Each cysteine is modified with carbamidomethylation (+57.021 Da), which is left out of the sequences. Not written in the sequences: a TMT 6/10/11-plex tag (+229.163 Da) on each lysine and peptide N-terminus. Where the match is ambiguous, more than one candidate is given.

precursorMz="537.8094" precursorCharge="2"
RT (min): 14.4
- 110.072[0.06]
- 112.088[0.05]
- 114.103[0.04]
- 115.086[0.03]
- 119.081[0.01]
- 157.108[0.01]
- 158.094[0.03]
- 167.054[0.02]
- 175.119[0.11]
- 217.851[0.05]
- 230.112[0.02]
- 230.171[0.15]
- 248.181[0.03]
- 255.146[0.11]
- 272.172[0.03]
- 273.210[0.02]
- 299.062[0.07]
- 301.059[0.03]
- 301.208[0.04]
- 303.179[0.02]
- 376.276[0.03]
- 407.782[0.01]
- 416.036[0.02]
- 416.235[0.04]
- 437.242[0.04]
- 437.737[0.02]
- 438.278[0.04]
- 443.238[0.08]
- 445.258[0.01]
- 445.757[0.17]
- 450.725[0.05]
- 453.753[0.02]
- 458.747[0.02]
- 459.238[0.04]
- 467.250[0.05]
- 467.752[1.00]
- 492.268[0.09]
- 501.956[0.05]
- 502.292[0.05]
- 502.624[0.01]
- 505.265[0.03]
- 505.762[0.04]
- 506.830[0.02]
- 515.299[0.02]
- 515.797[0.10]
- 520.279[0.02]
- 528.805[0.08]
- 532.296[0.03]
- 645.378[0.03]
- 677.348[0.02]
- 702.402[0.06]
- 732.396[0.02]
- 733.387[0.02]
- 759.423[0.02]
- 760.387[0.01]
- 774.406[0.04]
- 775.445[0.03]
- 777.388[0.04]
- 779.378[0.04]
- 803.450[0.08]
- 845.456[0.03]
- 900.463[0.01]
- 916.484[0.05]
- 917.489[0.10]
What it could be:
1) ASSGLGTPR [near certain, 99%]
Elemental formula: C42[13C]4H80N13[15N]O15; Precursor mass error: +1.0 ppm; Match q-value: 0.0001; Protein match: Zinc finger CCCH-type containing 7B (Zc3h7b, A0ABK0L6W0); Organism: Rattus norvegicus; Order not fixed by the main ion series: S2-G4
Peak assignments:
175.12: y(1)
272.17: y(2)
774.41: y(8)
301.21: b(1)
532.30: b(4)
645.38: b(5)
702.40: b(6)
803.45: b(7)
157.11: y(1)-H2O
158.09: y(1)-NH3
255.15: y(2)-NH3
273.21: a(1)
528.81: p-H2O++
112.09: immonium R-NH3
230.17: intact tag

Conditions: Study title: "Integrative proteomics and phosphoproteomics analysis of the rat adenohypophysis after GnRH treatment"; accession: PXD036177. The biological material was derived from Rattus norvegicus. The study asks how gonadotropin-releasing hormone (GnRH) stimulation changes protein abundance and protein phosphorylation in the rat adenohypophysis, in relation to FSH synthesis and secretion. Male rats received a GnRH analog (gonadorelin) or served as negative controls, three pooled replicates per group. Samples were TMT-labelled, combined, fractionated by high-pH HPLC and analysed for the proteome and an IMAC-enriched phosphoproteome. Conditions of this sample: material: adenohypophysis; multiplexed conditions: negative control and GnRH (gonadorelin) treated. Protease used: trypsin. Precursors were fragmented using HCD; instrument: Q Exactive HF.